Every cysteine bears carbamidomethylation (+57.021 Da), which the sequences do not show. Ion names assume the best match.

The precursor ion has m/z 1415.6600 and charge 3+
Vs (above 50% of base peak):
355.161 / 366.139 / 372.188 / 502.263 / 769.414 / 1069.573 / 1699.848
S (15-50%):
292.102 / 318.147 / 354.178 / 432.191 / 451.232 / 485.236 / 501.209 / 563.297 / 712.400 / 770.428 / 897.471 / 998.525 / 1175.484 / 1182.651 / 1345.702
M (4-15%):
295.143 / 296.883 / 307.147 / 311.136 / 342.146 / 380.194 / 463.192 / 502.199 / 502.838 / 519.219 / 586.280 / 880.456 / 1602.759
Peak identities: 502.263 y4, 712.400 y6, 769.414 y7, 897.471 y8, 998.525 y9, 1069.573 y10, 1182.651 y11, 1345.702 y12, 1699.848 y15, 1175.484 b11, 485.236 y4-NH3, 880.456 y8-NH3, 318.147 VSM internal, 355.161 PQE internal, 432.191 VSMN internal, 519.219 PGYNS internal
Putative peptide: LVSMNEEEGADYIN(+0.98)ANYIPGYNSPQEYIATQGPLPETR
Reliability: 0.30
Alternatives: LVSMNEEEGADYINAN(+0.98)YIPGYNSPQEYIATQGPLPETR [0.30]; LVSMNEEEGADYINANYIPGYN(+0.98)SPQEYIATQGPLPETR [0.20]; LVSMNEEEGADYINANYIPGYNSPQEYIATQGPLPETR isolated at M+1 [0.05]
Protein: Receptor-type tyrosine-protein phosphatase O (PTPRO, Q16827)
Species: Homo sapiens

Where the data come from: Material from Homo sapiens was analysed. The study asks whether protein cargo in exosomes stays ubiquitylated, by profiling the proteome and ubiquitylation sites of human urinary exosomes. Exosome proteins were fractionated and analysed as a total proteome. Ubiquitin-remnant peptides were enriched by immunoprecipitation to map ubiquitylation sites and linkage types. Sample details: material: urinary exosomes. The digestion used trypsin. The technique used to fragment the peptides was HCD.